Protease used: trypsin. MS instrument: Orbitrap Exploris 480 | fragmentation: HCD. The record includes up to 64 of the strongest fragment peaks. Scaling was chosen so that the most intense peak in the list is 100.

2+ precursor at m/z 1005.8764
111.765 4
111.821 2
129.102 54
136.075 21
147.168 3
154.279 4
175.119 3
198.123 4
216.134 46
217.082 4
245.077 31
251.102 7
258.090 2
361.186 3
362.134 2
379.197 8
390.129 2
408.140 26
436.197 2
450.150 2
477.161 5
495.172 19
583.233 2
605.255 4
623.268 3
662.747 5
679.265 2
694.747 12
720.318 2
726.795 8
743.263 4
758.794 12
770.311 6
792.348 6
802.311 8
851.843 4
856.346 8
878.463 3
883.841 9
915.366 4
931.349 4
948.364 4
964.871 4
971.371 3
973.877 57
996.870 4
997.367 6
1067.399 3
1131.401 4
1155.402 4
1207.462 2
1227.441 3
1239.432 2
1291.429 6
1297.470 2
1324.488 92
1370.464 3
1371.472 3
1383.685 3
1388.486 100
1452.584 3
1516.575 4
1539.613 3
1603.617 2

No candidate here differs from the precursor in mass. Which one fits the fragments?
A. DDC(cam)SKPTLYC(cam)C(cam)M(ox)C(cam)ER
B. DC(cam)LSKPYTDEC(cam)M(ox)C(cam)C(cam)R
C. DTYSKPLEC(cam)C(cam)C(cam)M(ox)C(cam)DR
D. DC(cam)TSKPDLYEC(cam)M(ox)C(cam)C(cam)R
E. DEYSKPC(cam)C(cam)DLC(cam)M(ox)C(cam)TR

E

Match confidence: 99%
Peak identities: imm Y = 136.075 | y1 = 175.119 | SK-H2O internal = 198.123 | SK internal = 216.134 | a2 = 217.082 | b2 = 245.077 | YS internal = 251.102 | PC(cam) internal = 258.090 | YSK-H2O internal = 361.186 | YSK internal = 379.197 | b3-H2O = 390.129 | b3 = 408.140 | y3 = 436.197 | b4-H2O = 477.161 | b4 = 495.172 | y4 = 583.233 | b5-H2O = 605.255 | b5 = 623.268 | y10-CH4SO++ = 662.747 | y5-CH4SO = 679.265 | y10++ = 694.747 | b6 = 720.318 | y11-CH4SO++ = 726.795 | y5 = 743.263 | y11++ = 758.794 | y12-CH4SO++ = 770.311 | y6-CH4SO = 792.348 | y12++ = 802.311 | y13-CH4SO++ = 851.843 | y6 = 856.346 | y13++ = 883.841 | y14++ = 948.364 | y7 = 971.371 | precursor-CH4SO++ = 973.877 | precursor-H2O++ = 996.870 | precursor-NH3++ = 997.367 | y8-CH4SO = 1067.399 | y8 = 1131.401 | b9 = 1155.402 | y9-CH4SO = 1227.441 | y9 = 1291.429 | y10-CH4SO = 1324.488 | y10-H2O = 1370.464 | y10-NH3 = 1371.472 | y10 = 1388.486 | y11-CH4SO = 1452.584 | y11 = 1516.575 | y12-CH4SO = 1539.613 | y12 = 1603.617